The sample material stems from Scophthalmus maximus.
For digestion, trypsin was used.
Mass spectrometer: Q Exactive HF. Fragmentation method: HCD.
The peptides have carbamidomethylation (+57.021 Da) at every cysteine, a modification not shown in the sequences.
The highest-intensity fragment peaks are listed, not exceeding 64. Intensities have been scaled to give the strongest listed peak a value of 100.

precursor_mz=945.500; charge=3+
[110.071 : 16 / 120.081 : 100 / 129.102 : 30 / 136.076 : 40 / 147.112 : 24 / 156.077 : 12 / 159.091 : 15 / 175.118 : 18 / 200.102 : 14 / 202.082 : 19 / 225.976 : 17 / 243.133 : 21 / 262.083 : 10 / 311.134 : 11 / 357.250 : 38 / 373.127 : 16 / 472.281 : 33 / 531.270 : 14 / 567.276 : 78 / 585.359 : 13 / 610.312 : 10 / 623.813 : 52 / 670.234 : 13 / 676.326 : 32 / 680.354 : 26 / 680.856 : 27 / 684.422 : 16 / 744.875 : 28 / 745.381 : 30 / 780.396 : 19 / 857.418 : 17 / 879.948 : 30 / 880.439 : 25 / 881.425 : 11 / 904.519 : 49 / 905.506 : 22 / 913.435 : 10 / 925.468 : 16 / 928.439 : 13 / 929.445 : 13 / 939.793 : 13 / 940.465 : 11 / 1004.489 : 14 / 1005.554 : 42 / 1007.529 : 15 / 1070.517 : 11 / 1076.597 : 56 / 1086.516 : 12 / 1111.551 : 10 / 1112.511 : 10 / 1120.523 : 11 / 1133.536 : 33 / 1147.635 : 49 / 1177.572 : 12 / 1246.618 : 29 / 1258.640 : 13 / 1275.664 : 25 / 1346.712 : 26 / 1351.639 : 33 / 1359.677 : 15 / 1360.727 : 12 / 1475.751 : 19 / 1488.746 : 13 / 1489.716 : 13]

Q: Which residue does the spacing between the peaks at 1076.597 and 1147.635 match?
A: The match is alanine (A): gap 71.038, residue mass 71.037.

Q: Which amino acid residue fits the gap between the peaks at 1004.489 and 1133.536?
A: The two peaks differ by 129.047; this matches glutamate (E), residue mass 129.043.

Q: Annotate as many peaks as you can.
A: {"147.112": "y1", "357.250": "y3", "472.281": "y4", "585.359": "y5", "684.422": "y6", "904.519": "y8", "1005.554": "y9", "1076.597": "y10", "1147.635": "y11", "1346.712": "y13", "1475.751": "y14", "1360.727": "y25^2", "262.083": "b2", "531.270": "b4", "857.418": "b8", "1004.489": "b9", "1133.536": "b10", "567.276": "b10^2", "1246.618": "b11", "623.813": "b11^2", "680.354": "b12^2", "1488.746": "b13", "744.875": "b13^2", "780.396": "b14^2", "879.948": "b16^2", "129.102": "y1-H2O", "610.312": "b5-H2O", "200.102": "int. AQ", "243.133": "int. EL", "120.081": "F immonium", "136.076": "Y immonium", "680.856": "b12^2 M+1", "745.381": "b13^2 M+1"}

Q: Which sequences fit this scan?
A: NM[Oxidation]IRPGTAFELLEAQAATGYVIDPIK 0.99

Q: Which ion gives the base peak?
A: m/z 120.081 is F immonium: the immonium ion of phenylalanine.

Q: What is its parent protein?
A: Plectin (pleca, A0A8D3DEN5), residues 4127 to 4152 (shared; other genes: 2).

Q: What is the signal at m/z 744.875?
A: The peak at m/z 744.875 is assigned to b13^2, which represents the first 13 residues (NMIRPGTAFELLE), charge 2+.